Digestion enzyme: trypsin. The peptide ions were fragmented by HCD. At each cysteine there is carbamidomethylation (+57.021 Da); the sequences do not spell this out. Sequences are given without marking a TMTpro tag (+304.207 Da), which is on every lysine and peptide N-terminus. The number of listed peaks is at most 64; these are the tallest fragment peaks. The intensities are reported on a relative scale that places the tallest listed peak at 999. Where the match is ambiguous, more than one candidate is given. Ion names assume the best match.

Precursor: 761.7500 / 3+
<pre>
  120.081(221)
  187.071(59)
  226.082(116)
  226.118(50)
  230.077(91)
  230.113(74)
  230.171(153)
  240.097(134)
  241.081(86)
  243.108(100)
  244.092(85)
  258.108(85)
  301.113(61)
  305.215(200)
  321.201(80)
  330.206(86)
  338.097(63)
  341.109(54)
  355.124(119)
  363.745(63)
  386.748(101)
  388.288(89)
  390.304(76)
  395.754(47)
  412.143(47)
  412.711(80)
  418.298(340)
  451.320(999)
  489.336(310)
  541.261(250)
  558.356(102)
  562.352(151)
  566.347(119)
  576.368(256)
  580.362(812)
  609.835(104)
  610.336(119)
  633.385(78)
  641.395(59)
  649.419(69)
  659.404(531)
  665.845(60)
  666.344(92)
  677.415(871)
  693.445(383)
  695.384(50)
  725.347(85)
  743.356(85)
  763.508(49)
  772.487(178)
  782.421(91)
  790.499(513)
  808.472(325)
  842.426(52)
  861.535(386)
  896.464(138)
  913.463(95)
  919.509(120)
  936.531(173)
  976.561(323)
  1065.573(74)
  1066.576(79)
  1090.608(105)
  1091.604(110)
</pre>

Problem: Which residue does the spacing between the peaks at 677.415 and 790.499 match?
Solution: The residue matching the gap of 113.084 is leucine or isoleucine (L/I), residue mass 113.084.

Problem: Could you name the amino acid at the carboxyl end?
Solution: That is lysine (K).

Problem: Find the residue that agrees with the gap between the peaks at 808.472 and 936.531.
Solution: The observed gap, 128.059, agrees with the residue mass of glutamine (Q), 128.059.

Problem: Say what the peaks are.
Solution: 451.320 [y1] | 580.362 [y2] | 693.445 [y3] | 808.472 [y4] | 936.531 [y5] | 1065.573 [y6] | 418.298 [b1] | 489.336 [b2] | 576.368 [b3] | 677.415 [b4] | 790.499 [b5] | 861.535 [b6] | 976.561 [b7] | 1090.608 [b8] | 562.352 [y2-H2O] | 919.509 [y5-NH3] | 558.356 [b3-H2O] | 659.404 [b4-H2O] | 772.487 [b5-H2O] | 390.304 [a1] | 649.419 [a4] | 187.071 [int(AD)] | 230.077 [int(DN)] | 230.113 [int(QE-CO)] | 240.097 [int(QE-H2O)] | 243.108 [int(NQ)] | 244.092 [int(QD)] | 258.108 [int(QE)] | 301.113 [int(ADN)] | 305.215 [tag ion] | 1066.576 [y6 isotope] | 1091.604 [b8 isotope]

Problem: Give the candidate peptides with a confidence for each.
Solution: LASTIADNQEQDLEK
Certainty: 99%

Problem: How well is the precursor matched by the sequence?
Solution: The error is +1.3 ppm, given a calculated m/z of 761.7490.

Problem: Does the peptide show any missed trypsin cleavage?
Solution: No.